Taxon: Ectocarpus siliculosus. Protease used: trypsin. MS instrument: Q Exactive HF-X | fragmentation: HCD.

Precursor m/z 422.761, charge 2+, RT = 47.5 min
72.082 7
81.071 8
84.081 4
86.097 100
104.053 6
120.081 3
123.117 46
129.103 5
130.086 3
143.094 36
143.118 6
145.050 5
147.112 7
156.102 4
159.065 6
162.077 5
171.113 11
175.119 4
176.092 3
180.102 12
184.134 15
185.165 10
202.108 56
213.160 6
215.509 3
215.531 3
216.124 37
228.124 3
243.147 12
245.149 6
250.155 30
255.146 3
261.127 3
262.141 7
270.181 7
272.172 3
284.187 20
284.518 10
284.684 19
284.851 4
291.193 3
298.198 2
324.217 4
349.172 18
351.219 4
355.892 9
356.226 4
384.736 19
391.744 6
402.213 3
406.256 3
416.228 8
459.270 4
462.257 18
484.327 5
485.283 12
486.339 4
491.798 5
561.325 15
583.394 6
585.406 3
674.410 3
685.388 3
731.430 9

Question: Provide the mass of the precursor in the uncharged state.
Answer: Multiplying (m/z − 1.00728) by 2 gives a neutral mass of 843.507 Da.

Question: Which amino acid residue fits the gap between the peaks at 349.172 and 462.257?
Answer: Gap 113.085: leucine or isoleucine (L/I), residue mass 113.084.

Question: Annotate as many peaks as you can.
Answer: 147.112 = y1 +K, 262.141 = y2 +D, 349.172 = y3 +S, 462.257 = y4 +I, 561.325 = y5 +V, 674.410 = y6 +I, 731.430 = y7 +G, 171.113 = b2 +LG, 129.103 = y1-H2O, 130.086 = y1-NH3, 143.118 = a2, 270.181 = int. GIV, 72.082 = immonium V, 84.081 = immonium K-NH3, 86.097 = immonium L/I

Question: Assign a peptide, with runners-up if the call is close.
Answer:
1. LGIVISDK - 99%

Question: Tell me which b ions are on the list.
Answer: b2.